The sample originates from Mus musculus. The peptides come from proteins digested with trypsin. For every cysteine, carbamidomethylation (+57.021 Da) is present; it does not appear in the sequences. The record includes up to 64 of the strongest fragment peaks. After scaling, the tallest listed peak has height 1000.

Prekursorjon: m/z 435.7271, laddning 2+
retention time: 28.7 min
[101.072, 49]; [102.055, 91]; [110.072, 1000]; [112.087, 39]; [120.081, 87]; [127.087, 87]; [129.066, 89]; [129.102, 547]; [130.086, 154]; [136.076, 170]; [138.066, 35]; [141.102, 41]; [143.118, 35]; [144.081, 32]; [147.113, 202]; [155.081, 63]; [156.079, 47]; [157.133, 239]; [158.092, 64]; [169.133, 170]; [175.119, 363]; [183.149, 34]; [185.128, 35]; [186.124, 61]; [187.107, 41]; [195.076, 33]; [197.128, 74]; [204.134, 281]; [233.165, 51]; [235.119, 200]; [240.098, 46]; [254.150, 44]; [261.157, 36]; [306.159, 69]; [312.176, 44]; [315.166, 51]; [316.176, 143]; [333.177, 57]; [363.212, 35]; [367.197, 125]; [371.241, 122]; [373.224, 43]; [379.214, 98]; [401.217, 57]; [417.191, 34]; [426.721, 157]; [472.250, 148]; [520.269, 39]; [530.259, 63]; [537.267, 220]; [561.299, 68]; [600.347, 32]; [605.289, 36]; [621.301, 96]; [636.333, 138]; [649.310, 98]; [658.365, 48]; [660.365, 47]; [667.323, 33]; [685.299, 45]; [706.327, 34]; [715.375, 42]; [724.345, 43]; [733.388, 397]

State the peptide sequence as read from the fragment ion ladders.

Neutral precursor mass: 869.440 Da, from m/z 435.7271 at charge 2+.

y ladder, read from the C-terminal end, beginning with water plus a proton (19.018):
y1 147.113: +128.095 = K
y2 204.134: +57.021 = G
y3 333.177: +129.043 = E
y5 537.267: +204.090 = perhaps F + G (order unknown)
y6 636.333: +99.066 = V
y7 733.388: +97.055 = P
Gap from the last y ion to MH+: 137.06 = H

b ladder, starting at 1.007 for a proton, read from the N-terminus:
b2 235.119: +234.112 = perhaps A + Y, or F + S, or H + P (order unknown)
b 667.323: +432.204 = a gap of unknown composition
b 724.345: +57.022 = G
Last b ion to whole peptide (MH+, less water): 128.09 = K

So far the sequence reads HPV[204.090]EGK, with masses in place of the unread parts.

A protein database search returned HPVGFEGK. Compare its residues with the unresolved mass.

204.090: GF, 204.090 by calculation
The peptide's calculated mass is 869.440 Da.

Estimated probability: 99%
Explained peaks:
m/z 102.055: Imm-E
m/z 110.072: Imm-H
m/z 120.081: Imm-F
m/z 129.102: y1-H2O
m/z 130.086: y1-NH3
m/z 147.113: y1
m/z 169.133: internal-PV-CO
m/z 186.124: y2-H2O
m/z 187.107: y2-NH3
m/z 197.128: internal-PV
m/z 204.134: y2
m/z 235.119: b2
m/z 254.150: internal-PVG
m/z 315.166: y3-H2O
m/z 316.176: b3-H2O
m/z 333.177: y3
m/z 367.197: y7²⁺
m/z 401.217: internal-PVGF
m/z 426.721: precursor-H2O²⁺
m/z 520.269: b5-H2O
m/z 530.259: internal-PVGFE
m/z 537.267: y5
m/z 636.333: y6
m/z 649.310: b6-H2O
m/z 667.323: b6
m/z 706.327: b7-H2O
m/z 715.375: y7-H2O
m/z 724.345: b7
m/z 733.388: y7